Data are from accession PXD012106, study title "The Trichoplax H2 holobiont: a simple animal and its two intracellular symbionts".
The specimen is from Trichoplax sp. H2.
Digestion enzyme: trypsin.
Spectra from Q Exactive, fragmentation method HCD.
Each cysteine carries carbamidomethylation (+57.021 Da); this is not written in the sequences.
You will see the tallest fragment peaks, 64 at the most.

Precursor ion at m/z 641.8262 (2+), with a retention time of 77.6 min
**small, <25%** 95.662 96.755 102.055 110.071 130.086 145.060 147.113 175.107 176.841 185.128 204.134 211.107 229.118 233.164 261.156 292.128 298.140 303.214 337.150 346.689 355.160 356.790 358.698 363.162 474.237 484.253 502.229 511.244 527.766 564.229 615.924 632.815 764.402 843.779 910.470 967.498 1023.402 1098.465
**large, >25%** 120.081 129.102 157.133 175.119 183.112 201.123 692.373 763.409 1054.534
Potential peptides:
1) EVSGFAPYEKR (very high, 99%)
Modified residues: none | Calculated monoisotopic mass: 1281.6354 Da | Share of listed intensity explained: 64% | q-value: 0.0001 | Observed mass: 1281.638 Da | Residues whose order the peaks leave open: E1-V2, P7-E9
Peaks accounted for: 102.055 = a(1); 120.081 = immonium F; 145.060 = internal SG; 175.119 = y(1); 201.123 = a(2); 211.107 = b(2)-18; 229.118 = b(2); 292.128 = internal SGF; 298.140 = b(3)-18; 303.214 = y(2); 346.689 = y(5)^2; 355.160 = b(4)-18; 484.253 = y(8)^2; 502.229 = b(5)-18; 527.766 = y(9)^2; 632.815 = precursor-18^2; 692.373 = y(5); 763.409 = y(6); 910.470 = y(7); 967.498 = y(8); 1054.534 = y(9)